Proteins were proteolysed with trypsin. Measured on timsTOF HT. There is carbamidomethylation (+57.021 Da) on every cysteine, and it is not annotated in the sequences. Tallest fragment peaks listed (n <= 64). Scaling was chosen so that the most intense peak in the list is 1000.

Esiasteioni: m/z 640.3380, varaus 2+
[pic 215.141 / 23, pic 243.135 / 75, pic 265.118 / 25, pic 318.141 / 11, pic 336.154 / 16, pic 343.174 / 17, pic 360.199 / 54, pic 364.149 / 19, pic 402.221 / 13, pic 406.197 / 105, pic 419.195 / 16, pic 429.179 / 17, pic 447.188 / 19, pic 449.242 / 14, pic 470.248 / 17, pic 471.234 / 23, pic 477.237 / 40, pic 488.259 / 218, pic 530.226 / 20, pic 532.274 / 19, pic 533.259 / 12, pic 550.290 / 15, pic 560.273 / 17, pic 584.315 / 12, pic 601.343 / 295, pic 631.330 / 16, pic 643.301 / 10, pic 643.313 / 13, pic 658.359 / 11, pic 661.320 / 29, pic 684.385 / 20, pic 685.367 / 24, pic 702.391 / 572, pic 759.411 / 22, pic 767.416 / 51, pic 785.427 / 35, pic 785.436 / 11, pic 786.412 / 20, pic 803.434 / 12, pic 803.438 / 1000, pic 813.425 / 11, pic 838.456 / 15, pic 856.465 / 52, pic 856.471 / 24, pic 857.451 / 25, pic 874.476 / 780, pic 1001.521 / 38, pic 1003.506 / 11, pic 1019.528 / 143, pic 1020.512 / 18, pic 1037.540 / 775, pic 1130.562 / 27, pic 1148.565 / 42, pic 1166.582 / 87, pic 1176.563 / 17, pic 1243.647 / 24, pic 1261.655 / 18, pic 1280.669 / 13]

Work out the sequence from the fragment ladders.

The uncharged mass of the precursor at m/z 640.3380 (2+) is 1278.661 Da.

y ions in order from the C-terminus, measured from water plus a proton (19.018):
y ion 360.199: +341.181 = an unread stretch
y ion 488.259: +128.060 = Q
y ion 601.343: +113.084 = L/I
y ion 702.391: +101.048 = T
y ion 803.438: +101.047 = T
y ion 874.476: +71.038 = A
y ion 1037.540: +163.064 = Y
y ion 1166.582: +129.042 = E
Last y ion to MH+: 113.09 = L/I

The b series goes from the N-terminus, and its starting value is a proton (1.007):
b2 243.135: +242.128 = a gap that may be E + L/I, or K + N (this step gives no order)
b3 406.197: +163.062 = Y
b4 477.237: +71.040 = A

Sequence with mass gaps: LEYATTLQ[341.181 Da]. Leu and Ile weigh the same, so both are written L.

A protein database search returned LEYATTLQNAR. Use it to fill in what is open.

- NAR: calculated 341.181, observed 341.181
Calculated mass 1278.657 Da; observed 1278.661 Da.

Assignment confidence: confident, 99%
Assignments:
ion	m/z
a2	215.141
b2	243.135
internal-YAT	336.154
y3-NH3	343.174
y3	360.199
internal-EYA	364.149
y7 2+	402.221
b3	406.197
a4	449.242
y4-H2O	470.248
y4-NH3	471.234
b4	477.237
y4	488.259
b5-H2O	560.273
y5-NH3	584.315
y5	601.343
parent-H2O 2+	631.330
b6-H2O	661.320
y6-H2O	684.385
y6-NH3	685.367
y6	702.391
y7-H2O	785.427
y7-NH3	786.412
y7	803.438
y8-H2O	856.465
y8-NH3	857.451
y8	874.476
y9-H2O	1019.528
y9-NH3	1020.512
y9	1037.540
y10-H2O	1148.565
y10	1166.582